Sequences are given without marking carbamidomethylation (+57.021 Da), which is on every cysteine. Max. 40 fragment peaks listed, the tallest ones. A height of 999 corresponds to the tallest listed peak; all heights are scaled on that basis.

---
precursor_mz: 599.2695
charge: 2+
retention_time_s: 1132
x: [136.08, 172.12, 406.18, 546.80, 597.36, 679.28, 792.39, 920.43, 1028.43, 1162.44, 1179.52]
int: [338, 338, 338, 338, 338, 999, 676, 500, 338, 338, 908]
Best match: YNQICENTR
Confidence: good
Calculated monoisotopic mass: 1196.5244 Da | Share of listed intensity explained: 27% | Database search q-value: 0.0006 | Protein: Hemicentin-1 (Hmcn1, D3YXG0) | Protein positions: 5284-5292 | Species: Mus musculus | Precursor neutral mass: 1196.524 Da | Order not fixed by the main ion series: Y1-N2, Q3-C5, E6-R9
Peak labels: 920.43 [y7] | 679.28 [b5]

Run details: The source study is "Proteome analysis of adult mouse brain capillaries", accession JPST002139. The sample material stems from Mus musculus. Brain capillary fractions isolated from single mouse brains and whole brain lysates; trypsin digestion with phase transfer surfactant; nanoLC on TripleTOF, information-dependent acquisition (IDA) and DIA/SWATH for quantification. The proteins had been digested by trypsin. Spectra were acquired on TripleTOF 5600.